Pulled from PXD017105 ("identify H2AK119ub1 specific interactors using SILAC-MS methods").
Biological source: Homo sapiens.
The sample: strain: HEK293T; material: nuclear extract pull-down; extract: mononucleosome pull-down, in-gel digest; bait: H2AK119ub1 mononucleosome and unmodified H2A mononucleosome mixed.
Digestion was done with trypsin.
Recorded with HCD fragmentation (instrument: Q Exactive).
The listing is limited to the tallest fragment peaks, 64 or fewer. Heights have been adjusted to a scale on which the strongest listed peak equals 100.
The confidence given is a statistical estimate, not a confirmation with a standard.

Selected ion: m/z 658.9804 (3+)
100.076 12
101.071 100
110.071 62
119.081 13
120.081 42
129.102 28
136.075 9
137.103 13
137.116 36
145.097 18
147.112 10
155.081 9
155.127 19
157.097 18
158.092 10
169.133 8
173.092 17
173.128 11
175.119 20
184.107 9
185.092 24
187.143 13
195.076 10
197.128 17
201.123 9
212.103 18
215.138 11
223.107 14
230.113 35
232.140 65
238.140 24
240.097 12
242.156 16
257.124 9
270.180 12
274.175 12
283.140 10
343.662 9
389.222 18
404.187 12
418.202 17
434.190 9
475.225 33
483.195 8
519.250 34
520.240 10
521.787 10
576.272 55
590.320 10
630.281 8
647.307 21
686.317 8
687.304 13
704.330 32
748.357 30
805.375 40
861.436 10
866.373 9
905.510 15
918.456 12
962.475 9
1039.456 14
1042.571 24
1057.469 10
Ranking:
1) ATQQQHDFTLTQTAD(+57.02)GR (prob. 75%)
Identified fragments: {"imm. Q": 101.071, "imm. H": 110.071, "imm. F": 120.081, "a_2": 145.097, "b_2-H2O": 155.081, "y_1-NH3": 158.092, "b_2": 173.092, "y_1": 175.119, "y_2": 232.140, "b_3-H2O": 283.140, "y_6-H2O 2+": 343.662, "y_3": 404.187, "y_4": 475.225, "y_5": 576.272, "y_6-H2O": 686.317, "y_6-NH3": 687.304, "y_6": 704.330, "y_7": 805.375, "y_8": 918.456, "b_9-H2O": 1039.456, "b_9": 1057.469}